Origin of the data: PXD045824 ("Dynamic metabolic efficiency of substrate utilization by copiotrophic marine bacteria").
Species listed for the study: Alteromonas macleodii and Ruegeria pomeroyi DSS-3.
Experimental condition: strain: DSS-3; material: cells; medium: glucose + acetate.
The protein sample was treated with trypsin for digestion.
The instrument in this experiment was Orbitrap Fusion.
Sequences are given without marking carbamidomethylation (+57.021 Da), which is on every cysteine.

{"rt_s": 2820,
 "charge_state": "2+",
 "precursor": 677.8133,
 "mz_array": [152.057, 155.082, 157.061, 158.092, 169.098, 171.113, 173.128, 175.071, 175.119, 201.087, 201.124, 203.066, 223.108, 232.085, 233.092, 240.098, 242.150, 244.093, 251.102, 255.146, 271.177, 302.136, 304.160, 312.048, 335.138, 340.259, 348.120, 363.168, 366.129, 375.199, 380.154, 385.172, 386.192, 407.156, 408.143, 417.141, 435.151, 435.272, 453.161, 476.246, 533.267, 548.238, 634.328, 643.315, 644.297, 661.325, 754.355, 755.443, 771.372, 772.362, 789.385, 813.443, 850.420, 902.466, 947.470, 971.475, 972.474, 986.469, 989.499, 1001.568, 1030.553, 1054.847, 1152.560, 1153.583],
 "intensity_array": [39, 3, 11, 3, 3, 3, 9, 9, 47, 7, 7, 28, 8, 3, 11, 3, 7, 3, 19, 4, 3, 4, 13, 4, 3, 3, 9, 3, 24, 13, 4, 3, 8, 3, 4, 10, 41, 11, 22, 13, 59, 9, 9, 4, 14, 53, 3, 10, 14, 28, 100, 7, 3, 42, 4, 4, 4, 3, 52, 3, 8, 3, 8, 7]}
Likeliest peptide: SDYSIQQGTAER (confidence 0.99)
Modified residues: none
Theoretical neutral mass: 1353.6161 Da
Organism: Ruegeria pomeroyi
Precursor neutral mass: 1353.612 Da
Residues the ladder does not order: S1-D2
Matched peaks:
ion	m/z
y1	175.119
y2	304.160
y3	375.199
y4	476.246
y5	533.267
y6	661.325
y7	789.385
y8	902.466
y9	989.499
y10	1152.560
b2	203.066
b3	366.129
b4	453.161
y1-NH3	158.092
y6-H2O	643.315
y6-NH3	644.297
y7-H2O	771.372
y7-NH3	772.362
y7-H2O++	386.192
y9-NH3	972.474
b3-H2O	348.120
b4-H2O	435.151
b5-H2O	548.238
a2	175.071
SI-CO internal	173.128
AE internal	201.087
SI internal	201.124
YS-CO internal	223.108
YS-H2O internal	233.092
IQ internal	242.150
YS internal	251.102
TAE internal	302.136